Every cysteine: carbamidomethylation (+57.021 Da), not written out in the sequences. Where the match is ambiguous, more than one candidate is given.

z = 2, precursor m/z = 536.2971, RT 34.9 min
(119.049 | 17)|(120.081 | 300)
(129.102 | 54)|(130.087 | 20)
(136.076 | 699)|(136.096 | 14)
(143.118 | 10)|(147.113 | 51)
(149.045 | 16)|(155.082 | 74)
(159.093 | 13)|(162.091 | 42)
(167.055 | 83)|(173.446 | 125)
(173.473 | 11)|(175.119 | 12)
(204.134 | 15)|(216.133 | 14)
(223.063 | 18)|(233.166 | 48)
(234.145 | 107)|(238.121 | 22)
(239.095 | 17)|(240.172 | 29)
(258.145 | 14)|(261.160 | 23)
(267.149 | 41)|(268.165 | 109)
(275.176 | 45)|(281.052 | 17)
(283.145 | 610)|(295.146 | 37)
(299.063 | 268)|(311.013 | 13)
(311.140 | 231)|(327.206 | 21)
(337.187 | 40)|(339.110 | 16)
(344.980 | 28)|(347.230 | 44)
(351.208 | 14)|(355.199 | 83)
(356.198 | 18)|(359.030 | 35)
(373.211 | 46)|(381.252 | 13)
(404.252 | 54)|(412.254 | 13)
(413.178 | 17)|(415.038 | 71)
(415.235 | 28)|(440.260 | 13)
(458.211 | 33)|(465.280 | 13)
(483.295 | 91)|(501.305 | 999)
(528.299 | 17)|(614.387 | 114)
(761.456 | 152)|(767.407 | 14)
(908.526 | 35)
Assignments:
* 147.113 = y1 +K
* 234.145 = y2 +S
* 347.230 = y3 +L
* 404.252 = y4 +G
* 501.305 = y5 +P
* 614.387 = y6 +I
* 761.456 = y7 +F
* 908.526 = y8 +F
* 311.140 = b2 +YF
* 458.211 = b3 +F
* 129.102 = y1-H2O
* 130.087 = y1-NH3
* 216.133 = y2-H2O
* 483.295 = y5-H2O
* 283.145 = a2
* 155.082 = PG internal
* 233.166 = FI-CO internal
* 258.145 = GLS internal
* 261.160 = FI internal
* 267.149 = FF-CO internal
* 268.165 = IPG internal
* 295.146 = FF internal
* 355.199 = PGLS internal
* 381.252 = IPGL internal
* 415.235 = FIPG internal
* 120.081 = Imm-F
* 136.076 = Imm-Y
Suggested sequence: YFFIPGLSK [0.99]
Molecular formula: C55H78N10O12
Calculated monoisotopic mass: 1070.5801 Da
Intensity explained: 78%
Backbone bonds with an ion: 8 of 8
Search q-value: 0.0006
From protein: Protein-arginine rhamnosyltransferase (HMPREF0397_0607, D5RBM2)
Position in protein: 127-135
Protein's organism: Fusobacterium nucleatum
Neutral mass: 1070.580 Da

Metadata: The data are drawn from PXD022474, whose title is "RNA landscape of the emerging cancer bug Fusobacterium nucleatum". Origin (species): Fusobacterium nucleatum subsp. nucleatum ATCC 23726. Recorded for this sample: strain: ATCC 23726. Protein cleavage by trypsin. Fragmentation was carried out by HCD, with Orbitrap Fusion as the instrument.